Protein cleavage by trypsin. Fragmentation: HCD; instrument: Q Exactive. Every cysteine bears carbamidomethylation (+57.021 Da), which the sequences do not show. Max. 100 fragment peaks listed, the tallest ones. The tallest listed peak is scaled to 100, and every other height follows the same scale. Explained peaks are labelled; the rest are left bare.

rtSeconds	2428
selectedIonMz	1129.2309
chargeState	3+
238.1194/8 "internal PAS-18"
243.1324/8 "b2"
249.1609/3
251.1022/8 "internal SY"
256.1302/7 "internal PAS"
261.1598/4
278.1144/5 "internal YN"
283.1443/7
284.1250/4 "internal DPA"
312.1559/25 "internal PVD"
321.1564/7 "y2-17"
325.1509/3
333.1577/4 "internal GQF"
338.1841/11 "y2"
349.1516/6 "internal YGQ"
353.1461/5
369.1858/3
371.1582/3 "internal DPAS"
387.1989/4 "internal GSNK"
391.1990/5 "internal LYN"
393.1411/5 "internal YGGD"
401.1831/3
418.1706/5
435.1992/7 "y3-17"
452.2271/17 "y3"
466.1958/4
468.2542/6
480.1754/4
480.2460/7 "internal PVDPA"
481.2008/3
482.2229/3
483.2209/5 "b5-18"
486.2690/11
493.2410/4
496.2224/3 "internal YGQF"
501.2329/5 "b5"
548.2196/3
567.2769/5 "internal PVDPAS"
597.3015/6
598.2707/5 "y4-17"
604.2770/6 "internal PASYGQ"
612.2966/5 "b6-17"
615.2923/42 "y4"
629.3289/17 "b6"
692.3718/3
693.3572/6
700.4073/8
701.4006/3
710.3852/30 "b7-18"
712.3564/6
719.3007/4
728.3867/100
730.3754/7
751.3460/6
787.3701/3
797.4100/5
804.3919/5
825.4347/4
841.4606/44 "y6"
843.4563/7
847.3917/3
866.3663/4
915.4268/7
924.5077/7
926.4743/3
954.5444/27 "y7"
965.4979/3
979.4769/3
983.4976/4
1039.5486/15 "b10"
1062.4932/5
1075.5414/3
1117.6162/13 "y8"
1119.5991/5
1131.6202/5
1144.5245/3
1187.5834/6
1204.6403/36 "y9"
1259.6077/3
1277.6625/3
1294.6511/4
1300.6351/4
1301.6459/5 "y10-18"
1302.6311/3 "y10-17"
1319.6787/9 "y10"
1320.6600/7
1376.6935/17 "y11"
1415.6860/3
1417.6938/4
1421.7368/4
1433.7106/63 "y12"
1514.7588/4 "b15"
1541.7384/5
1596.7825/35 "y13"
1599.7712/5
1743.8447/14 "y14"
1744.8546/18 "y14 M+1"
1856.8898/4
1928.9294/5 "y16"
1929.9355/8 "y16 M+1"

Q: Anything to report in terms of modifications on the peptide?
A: Modifications to report: none.

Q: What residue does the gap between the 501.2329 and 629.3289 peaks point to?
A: Gap 128.0960: lysine (K), residue mass 128.0950.

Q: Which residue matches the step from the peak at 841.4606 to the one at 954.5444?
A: A gap of 113.0838 fits leucine or isoleucine (L/I), residue mass 113.0841.

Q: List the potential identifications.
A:
1. IEGSNKVPVDPASYGQFYGGDSYIILYNYR (confidence 0.99)

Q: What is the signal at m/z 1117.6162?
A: Peak at m/z 1117.6162, assigned y8: the last 8 residues (YIILYNYR), charge 1+.